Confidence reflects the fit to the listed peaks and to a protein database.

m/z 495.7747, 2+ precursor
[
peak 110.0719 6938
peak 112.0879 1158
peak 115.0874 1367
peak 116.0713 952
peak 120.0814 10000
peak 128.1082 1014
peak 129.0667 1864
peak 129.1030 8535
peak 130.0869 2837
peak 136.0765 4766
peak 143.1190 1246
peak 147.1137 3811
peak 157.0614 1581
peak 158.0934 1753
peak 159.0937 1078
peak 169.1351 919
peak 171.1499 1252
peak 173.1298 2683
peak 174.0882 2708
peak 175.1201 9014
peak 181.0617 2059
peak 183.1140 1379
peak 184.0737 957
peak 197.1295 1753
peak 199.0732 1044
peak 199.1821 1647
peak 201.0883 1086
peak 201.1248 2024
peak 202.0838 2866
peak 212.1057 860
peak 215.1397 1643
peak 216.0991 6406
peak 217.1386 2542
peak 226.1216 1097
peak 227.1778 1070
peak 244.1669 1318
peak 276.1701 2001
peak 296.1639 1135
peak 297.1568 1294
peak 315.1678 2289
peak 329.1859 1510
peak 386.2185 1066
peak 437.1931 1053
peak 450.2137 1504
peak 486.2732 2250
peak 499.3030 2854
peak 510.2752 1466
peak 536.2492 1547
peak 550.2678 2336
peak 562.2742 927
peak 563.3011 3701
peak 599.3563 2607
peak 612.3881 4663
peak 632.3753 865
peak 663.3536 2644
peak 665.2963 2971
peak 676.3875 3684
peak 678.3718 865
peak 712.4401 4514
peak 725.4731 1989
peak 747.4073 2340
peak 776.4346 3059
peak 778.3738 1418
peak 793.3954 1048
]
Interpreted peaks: y1 at 175.1201, y3 at 450.2137, y4 at 563.3011, y5 at 676.3875, b2 at 202.0838, b3 at 315.1678, y1-NH3 at 158.0934, y3-CH4SO at 386.2185, y4-CH4SO at 499.3030, y5-CH4SO at 612.3881, y6-CH4SO at 725.4731, b2-H2O at 184.0737, b3-H2O at 297.1568, a2 at 174.0882, R-NH3 immonium at 112.0879
Sequences that fit: {"NSLLLM(ox)QR": 0.99}
Calculated mass: 989.5328 Da
Explained intensity: 27%
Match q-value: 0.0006
Organism: Homo sapiens
Measured neutral mass: 989.535 Da

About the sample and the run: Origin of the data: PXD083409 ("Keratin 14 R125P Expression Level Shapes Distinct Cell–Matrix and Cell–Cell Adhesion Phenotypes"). The sample under study is from Homo sapiens. Experimental condition: material: integrin adhesion complexes from keratinocytes; time: 72 h culture; extract: DTBP-crosslinked integrin adhesion complex isolation, in-gel trypsin digestion. Protein digestion was performed with trypsin. The experiment used Q Exactive HF as its mass spectrometer.